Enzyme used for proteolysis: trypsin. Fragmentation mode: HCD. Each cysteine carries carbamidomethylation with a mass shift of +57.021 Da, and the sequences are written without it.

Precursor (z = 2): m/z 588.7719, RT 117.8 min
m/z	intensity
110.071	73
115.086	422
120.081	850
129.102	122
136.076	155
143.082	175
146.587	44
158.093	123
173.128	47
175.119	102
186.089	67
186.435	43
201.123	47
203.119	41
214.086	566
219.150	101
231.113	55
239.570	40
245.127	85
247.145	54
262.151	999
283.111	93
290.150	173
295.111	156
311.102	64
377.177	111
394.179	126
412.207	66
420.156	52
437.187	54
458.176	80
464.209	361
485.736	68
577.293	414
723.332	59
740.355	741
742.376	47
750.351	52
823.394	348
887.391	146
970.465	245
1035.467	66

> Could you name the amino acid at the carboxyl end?
That is arginine (R).

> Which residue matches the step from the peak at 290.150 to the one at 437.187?
The match is methionine (M) with oxidation: gap 147.037, residue mass 147.035.

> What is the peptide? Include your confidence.
- [+43.0058]-VFM[+15.9949]YLSDSR | 90%

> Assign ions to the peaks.
m/z 115.086: a1
m/z 120.081: imm. F
m/z 136.076: imm. Y
m/z 143.082: b1
m/z 158.093: y1-NH3
m/z 173.128: internal LS-CO
m/z 175.119: y1
m/z 201.123: internal LS
m/z 245.127: y2-NH3
m/z 262.151: y2
m/z 290.150: b2
m/z 295.111: internal FM[+15.9949]
m/z 377.177: y3
m/z 437.187: b3
m/z 458.176: internal FM[+15.9949]Y
m/z 464.209: y4
m/z 577.293: y5
m/z 723.332: y6-NH3
m/z 740.355: y6
m/z 823.394: y7-CH4SO
m/z 887.391: y7
m/z 970.465: y8-CH4SO

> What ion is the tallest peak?
That's y2 at m/z 262.151, in other words the last 2 residues (SR), charge 1+.

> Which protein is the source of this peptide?
Uromodulin (UMOD, P07911), residues 357 to 365.